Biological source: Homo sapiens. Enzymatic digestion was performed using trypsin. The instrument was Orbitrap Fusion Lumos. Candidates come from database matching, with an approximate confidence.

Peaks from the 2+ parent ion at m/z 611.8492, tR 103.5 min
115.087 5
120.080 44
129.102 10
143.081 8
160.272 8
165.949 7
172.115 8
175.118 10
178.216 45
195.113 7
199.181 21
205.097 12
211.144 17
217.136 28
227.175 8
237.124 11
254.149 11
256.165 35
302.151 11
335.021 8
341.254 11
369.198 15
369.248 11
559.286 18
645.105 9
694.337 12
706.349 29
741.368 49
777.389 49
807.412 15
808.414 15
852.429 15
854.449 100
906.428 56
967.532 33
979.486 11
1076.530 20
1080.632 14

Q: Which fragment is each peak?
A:
115.09	a2
120.08	F immonium
143.08	b2
175.12	y1
256.17	b3
341.25	a4
369.25	b4
741.37	y5
854.45	y6
967.53	y7

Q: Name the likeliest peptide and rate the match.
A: AALIIQQYFR
ID confidence: 0.99
Other possibilities: none found

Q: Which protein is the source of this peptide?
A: Unconventional myosin-Vc (MYO5C, Q9NQX4), residues 782 to 791.

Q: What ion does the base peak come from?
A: Assignment for m/z 854.449: y6, i.e. the last 6 residues (IQQYFR), charge 1+.

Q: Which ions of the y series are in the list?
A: y1, y5, y6 and y7.

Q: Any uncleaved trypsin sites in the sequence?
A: No.